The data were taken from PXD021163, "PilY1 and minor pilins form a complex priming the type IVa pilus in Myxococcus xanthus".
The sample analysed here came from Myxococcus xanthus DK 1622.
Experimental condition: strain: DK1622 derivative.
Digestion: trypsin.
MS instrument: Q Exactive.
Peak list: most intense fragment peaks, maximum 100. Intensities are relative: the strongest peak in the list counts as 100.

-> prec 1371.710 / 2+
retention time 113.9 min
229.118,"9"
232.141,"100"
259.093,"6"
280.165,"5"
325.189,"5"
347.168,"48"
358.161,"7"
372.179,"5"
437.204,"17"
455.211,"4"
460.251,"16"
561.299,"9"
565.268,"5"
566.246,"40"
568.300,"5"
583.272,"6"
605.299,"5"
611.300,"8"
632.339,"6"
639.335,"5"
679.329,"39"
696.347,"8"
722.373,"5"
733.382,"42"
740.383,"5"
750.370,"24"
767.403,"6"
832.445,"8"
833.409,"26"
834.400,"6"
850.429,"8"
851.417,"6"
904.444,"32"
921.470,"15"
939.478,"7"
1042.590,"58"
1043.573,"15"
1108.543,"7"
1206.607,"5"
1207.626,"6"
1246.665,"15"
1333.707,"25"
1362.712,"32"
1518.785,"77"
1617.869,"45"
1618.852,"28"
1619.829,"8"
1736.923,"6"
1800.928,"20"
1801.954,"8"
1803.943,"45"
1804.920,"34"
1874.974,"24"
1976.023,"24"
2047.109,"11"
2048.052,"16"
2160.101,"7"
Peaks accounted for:
* 232.141 = y2 +GR
* 347.168 = y3 +D
* 460.251 = y4 +L
* 561.299 = y5 +T
* 632.339 = y6 +A
* 733.382 = y7 +T
* 832.445 = y8 +V
* 1042.590 = y10 +PL
* 1246.665 = y12 +GF
* 1333.707 = y13 +S
* 1518.785 = y15 +GQ
* 1617.869 = y16 +V
* 1803.943 = y17 +W
* 1874.974 = y18 +A
* 1976.023 = y19 +T
* 325.189 = b3 +QPV
* 583.272 = b5 +EE
* 696.347 = b6 +L
* 767.403 = b7 +A
* 939.478 = b9 +TA
* 722.373 = y14-H2O++
* 437.204 = b4-NH3
* 565.268 = b5-H2O
* 566.246 = b5-NH3
* 679.329 = b6-NH3
* 750.370 = b7-NH3
* 850.429 = b8-H2O
* 851.417 = b8-NH3
* 921.470 = b9-H2O
* 1108.543 = b10-NH3
* 1206.607 = b11-H2O
* 1362.712 = parent-H2O++
* 229.118 = internal VE
* 259.093 = internal EE
* 358.161 = internal VEE
* 372.179 = internal EEL
* 455.211 = internal PVEE
* 568.300 = internal PVEEL
* 639.335 = internal PVEELA
Candidate peptides:
1. QPVEELATAWVGQSGFPLVTATLDGR (99%)
PTMs: none
Chemical formula: C123H192N32O39
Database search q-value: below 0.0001
Protein match: Aminopeptidase (MXAN_6822, Q1CXD4)
Location: 432-457
Taxon: Myxococcus xanthus
Order taken from the database: Q1-V3, G12-Q13, G15-F16, P17-L18, G25-R26